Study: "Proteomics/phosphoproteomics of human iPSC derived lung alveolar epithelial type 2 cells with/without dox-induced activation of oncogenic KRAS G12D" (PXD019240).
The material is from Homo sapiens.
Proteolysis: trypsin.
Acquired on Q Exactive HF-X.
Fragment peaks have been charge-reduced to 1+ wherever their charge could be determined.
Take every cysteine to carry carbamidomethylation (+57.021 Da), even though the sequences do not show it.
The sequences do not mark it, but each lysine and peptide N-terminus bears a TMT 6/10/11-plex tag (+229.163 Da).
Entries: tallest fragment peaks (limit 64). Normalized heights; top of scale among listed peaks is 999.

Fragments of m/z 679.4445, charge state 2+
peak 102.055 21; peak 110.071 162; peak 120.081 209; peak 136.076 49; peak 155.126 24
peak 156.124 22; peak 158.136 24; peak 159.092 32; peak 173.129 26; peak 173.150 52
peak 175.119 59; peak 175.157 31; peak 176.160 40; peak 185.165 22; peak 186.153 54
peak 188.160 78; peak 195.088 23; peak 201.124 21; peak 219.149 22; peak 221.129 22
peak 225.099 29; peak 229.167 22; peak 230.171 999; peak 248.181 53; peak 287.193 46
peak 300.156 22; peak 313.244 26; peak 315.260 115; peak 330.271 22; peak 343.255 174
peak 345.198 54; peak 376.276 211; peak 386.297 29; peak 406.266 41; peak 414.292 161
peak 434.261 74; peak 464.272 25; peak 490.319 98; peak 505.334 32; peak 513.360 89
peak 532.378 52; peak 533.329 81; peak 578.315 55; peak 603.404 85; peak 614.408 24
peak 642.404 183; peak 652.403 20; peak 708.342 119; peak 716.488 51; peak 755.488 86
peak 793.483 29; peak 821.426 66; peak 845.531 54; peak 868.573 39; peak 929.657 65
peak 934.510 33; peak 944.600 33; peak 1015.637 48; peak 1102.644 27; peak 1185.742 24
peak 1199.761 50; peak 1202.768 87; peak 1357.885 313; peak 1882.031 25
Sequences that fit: {"LAVEILNK": 0.99}
PTMs: only the fixed ones; Chemical formula: C57[13C]8H114N12[15N]2O16; Theoretical neutral mass: 1356.8746 Da; Precursor mass error: -0.1 ppm; Bonds covered: 7 of 7; Species: Homo sapiens; Stretches of unproven order: none
Identified fragments:
102.06,imm E
230.17,tag ion
300.16,int AVE
315.26,a1
343.26,b1
376.28,y1
386.30,a2
414.29,b2
490.32,y2
513.36,b3
603.40,y3
614.41,a4
642.40,b4
716.49,y4
755.49,b5
845.53,y5
868.57,b6
944.60,y6
1015.64,y7
1357.89,parent